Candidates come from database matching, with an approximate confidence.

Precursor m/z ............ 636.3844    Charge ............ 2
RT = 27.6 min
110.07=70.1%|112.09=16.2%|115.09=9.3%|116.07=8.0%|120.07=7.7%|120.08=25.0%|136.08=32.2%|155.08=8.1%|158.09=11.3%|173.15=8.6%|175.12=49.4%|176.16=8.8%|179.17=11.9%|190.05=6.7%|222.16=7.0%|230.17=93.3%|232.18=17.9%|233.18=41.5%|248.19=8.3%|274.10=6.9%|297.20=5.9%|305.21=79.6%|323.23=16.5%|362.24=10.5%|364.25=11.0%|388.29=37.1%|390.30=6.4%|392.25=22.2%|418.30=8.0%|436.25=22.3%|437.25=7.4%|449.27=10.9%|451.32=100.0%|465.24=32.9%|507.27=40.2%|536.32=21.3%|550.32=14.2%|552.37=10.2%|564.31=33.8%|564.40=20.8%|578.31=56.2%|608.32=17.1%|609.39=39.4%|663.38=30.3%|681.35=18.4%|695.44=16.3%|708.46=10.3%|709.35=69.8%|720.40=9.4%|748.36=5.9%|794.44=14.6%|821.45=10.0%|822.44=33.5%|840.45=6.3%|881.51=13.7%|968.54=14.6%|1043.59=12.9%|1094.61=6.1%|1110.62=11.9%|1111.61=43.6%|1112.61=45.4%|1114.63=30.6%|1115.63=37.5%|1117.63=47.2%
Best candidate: (+304.21)-GCVVGTK(+304.21)
Confidence: 99%
Elemental formula: C43[13C]14H100N10[15N]4O15S; Intensity explained: 25%; Bond coverage: 6 of 6; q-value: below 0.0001; Protein: Large ribosomal subunit protein uL3 (RPL3, P39023); Order taken from the database: none
Assignments:
451.32 y1
552.37 y2
609.39 y3
708.46 y4
362.24 b1
465.24 b2
564.31 b3
663.38 b4
720.40 b5
821.45 b6
437.25 a2
536.32 a3
305.21 intact tag

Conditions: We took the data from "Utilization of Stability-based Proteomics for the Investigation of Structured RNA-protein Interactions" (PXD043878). Organism of origin: Homo sapiens. Experimental condition: strain: LNCaP; material: nuclear lysate. Proteins were proteolysed with trypsin. Fragment spectra were generated by HCD and measured on Orbitrap Exploris 480.